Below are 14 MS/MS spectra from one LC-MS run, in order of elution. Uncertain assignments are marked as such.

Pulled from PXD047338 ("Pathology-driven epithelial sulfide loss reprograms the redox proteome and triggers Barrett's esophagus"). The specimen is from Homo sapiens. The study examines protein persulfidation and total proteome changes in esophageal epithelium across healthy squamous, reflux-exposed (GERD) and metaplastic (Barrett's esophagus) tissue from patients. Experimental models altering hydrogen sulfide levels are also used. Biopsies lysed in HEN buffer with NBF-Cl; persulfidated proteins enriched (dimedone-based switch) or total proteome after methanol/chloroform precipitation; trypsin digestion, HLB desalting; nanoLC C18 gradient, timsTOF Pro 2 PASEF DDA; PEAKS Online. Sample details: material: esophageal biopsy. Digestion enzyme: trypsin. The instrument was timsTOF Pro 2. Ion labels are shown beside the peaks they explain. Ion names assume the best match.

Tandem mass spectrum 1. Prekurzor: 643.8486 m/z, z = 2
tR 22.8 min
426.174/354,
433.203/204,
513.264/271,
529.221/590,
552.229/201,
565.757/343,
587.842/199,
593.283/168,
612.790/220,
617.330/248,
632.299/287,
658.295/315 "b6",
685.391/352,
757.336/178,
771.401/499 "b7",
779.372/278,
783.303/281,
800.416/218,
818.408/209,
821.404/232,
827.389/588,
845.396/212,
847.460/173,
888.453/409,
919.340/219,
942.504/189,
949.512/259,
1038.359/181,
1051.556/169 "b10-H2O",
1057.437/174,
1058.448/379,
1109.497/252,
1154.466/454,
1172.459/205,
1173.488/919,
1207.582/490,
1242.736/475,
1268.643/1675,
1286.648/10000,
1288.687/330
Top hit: SPTDKELVAQAK (confidence 60%)

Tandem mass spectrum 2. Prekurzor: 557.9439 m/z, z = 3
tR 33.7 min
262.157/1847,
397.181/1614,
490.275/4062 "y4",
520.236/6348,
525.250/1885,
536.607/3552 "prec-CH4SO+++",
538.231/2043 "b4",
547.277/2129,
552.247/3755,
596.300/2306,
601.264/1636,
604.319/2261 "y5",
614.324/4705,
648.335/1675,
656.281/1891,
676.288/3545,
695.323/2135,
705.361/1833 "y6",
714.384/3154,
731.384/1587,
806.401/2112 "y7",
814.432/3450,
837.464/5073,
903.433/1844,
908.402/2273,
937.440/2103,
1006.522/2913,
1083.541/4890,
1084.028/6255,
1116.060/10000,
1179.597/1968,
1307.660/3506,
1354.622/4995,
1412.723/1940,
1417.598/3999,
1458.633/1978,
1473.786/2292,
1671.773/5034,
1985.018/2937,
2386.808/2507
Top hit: DKFM[Oxidation]KEATTNAPFR (confidence 90%)
Theoretical neutral mass: 1670.8086 Da
Source protein: Leukocyte elastase inhibitor (SERPINB1, P30740)

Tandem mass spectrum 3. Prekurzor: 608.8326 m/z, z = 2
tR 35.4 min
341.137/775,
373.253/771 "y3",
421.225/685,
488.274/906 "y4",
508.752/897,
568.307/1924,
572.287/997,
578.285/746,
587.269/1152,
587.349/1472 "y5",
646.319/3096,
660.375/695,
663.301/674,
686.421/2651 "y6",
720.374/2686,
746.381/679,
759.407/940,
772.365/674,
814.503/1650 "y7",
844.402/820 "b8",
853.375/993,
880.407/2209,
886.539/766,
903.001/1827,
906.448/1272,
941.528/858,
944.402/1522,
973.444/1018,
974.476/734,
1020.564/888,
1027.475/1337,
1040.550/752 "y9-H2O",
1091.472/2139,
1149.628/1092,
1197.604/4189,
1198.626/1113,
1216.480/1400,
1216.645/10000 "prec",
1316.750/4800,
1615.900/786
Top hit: GTEDKVVDVVR (confidence 90%)
Theoretical neutral mass: 1215.6459 Da
Source protein: Interferon-induced GTP-binding protein Mx1 (MX1, P20591)

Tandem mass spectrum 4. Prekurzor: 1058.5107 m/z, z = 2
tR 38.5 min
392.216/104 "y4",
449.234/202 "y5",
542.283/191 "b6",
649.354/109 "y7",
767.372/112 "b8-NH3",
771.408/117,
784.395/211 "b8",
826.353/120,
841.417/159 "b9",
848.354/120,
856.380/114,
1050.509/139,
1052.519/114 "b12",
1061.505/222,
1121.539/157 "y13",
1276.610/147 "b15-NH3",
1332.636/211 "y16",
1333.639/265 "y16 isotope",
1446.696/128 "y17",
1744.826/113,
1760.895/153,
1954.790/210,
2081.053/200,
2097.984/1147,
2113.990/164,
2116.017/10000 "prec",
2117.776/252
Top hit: NAVASVQNGPGGGPSSSSIGSASK (confidence 90%)
Theoretical neutral mass: 2115.0192 Da
Source protein: THO complex subunit 2 (THOC2, Q8NI27)

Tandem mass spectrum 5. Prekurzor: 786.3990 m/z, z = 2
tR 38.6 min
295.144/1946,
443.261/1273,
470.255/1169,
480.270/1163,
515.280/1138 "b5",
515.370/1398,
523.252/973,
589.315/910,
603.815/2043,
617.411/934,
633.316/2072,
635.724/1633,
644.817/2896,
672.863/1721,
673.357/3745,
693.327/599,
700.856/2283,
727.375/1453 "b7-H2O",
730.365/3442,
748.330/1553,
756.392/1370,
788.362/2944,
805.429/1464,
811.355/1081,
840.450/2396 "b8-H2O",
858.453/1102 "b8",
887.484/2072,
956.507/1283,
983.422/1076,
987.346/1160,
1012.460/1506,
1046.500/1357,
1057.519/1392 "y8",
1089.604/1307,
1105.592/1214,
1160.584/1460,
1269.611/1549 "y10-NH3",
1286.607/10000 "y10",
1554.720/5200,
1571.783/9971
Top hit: TAIQTTEIKEYM[Oxidation]K (confidence 90%)
Theoretical neutral mass: 1570.7913 Da
Source protein: Utrophin (UTRN, P46939)

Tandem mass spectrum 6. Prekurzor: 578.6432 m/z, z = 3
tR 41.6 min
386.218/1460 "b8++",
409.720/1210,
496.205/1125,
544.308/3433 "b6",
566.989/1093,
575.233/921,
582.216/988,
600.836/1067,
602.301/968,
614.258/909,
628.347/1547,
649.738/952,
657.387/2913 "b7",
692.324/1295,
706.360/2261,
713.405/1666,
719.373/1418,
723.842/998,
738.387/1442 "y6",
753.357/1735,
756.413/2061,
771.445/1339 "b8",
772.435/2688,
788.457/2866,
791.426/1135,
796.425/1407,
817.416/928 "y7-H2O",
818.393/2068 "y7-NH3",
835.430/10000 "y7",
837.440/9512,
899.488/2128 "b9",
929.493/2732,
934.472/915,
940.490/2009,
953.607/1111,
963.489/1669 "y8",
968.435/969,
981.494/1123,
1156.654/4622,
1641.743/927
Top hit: KLGTSGLNQPTFQQSK (confidence 90%)
Theoretical neutral mass: 1732.9108 Da
Source protein: CCR4-NOT transcription complex subunit 1 (CNOT1, A5YKK6)

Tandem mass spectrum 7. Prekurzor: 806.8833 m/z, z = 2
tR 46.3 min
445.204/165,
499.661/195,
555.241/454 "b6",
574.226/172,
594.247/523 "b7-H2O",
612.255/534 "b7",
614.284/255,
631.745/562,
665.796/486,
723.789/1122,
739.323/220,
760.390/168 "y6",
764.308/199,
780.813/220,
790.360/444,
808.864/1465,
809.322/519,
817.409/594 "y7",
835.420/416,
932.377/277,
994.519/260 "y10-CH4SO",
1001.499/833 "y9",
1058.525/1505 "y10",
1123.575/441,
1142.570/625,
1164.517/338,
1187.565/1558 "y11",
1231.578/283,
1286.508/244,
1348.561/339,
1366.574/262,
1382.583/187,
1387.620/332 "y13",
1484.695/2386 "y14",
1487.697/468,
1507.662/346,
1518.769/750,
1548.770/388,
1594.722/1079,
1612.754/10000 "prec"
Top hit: AGPAEEGPSGPM[Oxidation]EVLR (confidence 90%)
Theoretical neutral mass: 1611.7563 Da
Source protein: Protein FAM83H (FAM83H, Q6ZRV2)

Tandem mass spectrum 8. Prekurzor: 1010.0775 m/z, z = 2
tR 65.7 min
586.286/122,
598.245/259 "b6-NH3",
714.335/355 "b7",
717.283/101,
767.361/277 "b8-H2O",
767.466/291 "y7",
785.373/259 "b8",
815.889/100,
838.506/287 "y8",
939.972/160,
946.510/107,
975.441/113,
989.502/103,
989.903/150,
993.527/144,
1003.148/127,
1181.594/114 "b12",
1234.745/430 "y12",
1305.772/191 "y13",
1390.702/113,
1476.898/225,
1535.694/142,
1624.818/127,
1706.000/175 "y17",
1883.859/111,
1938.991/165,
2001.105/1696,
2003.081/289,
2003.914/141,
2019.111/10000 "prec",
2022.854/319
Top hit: QGQETAVAPSLVAPALNKPK (confidence 90%)
Theoretical neutral mass: 2018.1160 Da
Source protein: Microtubule-associated protein RP/EB family member 1 (MAPRE1, Q15691)

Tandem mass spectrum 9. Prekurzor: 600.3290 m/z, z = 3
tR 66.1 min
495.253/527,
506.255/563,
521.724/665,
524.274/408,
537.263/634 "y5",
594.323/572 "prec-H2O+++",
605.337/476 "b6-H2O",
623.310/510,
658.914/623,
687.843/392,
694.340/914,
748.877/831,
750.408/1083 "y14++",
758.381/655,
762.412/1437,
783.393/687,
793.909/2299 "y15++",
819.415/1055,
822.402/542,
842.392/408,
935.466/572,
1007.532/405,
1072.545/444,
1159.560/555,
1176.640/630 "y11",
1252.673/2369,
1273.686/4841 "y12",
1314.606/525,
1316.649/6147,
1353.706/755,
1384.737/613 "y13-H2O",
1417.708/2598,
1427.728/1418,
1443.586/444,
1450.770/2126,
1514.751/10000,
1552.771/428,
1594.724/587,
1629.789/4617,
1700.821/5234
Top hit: LVSPEPPPKGFLVM[Oxidation]GSK (confidence 90%)
Theoretical neutral mass: 1797.9699 Da
Source protein: Band 4.1-like protein 1 (EPB41L1, Q9H4G0)

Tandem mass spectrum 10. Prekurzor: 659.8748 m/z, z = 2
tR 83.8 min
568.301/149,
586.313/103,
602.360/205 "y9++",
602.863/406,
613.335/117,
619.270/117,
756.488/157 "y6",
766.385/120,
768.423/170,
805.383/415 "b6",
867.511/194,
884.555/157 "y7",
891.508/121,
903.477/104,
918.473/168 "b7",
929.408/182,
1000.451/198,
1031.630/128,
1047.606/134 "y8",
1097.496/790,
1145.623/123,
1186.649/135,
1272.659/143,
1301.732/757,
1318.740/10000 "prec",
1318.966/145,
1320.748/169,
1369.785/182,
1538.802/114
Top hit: DRYQIELLLR (confidence 90%)
Theoretical neutral mass: 1317.7405 Da
Source protein: Periplakin (PPL, O60437)

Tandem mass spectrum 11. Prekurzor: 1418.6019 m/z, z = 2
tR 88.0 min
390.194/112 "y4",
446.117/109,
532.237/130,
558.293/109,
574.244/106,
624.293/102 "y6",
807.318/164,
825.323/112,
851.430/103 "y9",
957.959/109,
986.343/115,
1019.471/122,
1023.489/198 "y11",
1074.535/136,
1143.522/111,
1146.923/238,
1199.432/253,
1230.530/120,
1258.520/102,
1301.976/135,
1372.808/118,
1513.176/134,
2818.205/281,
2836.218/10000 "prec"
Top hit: FSSGATGGFYSYGGGM[Oxidation]GGGVGDGGLFSGGEK (confidence 60%)

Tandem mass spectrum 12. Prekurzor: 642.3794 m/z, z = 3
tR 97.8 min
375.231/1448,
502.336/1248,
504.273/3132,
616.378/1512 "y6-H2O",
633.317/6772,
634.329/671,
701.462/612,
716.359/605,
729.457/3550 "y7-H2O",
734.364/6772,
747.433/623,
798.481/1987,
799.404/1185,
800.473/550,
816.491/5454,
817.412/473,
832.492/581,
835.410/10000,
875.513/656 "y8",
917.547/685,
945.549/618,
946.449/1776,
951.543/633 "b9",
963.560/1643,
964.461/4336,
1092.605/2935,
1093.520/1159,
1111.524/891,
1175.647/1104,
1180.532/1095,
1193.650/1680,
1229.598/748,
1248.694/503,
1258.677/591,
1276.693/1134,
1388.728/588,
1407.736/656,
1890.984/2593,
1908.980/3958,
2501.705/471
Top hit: VKVIAPVDEVQISILSSK (confidence 60%)
Likely interfering peptide: KLFIGGLSFETTEESLR, charge 3, m/z 643.01; its peaks: b4 502.336; y5 633.317; y6 734.364; y7 835.410; b9 963.560; y8 964.461; b10 1092.605; y9 1111.524; b11 1193.650

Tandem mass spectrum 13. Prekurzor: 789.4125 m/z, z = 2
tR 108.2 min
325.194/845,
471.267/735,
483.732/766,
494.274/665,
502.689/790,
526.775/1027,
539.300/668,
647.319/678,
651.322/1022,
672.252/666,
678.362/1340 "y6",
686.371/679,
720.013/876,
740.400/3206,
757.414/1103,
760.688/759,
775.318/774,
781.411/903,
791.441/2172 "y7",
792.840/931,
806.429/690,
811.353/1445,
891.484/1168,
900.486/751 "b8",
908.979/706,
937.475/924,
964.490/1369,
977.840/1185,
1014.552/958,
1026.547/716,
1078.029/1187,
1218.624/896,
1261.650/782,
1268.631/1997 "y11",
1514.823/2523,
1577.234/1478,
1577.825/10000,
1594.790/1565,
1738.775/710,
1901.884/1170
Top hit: VPINESFISM[Oxidation]VIGR (confidence 60%)

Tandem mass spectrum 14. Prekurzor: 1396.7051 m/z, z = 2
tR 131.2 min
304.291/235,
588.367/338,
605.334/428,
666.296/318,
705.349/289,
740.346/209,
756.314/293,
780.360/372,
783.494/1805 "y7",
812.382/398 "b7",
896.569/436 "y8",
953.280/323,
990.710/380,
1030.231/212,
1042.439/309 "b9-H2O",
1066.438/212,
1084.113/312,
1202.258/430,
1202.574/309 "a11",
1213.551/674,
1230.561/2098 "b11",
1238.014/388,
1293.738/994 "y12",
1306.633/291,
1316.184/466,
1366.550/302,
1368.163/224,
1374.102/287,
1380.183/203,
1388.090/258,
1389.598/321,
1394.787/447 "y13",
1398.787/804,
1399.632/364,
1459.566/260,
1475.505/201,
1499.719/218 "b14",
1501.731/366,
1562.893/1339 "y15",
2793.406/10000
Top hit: TFITSDFM[Oxidation]TGIPATPGNEIPVEVVLK (confidence 60%)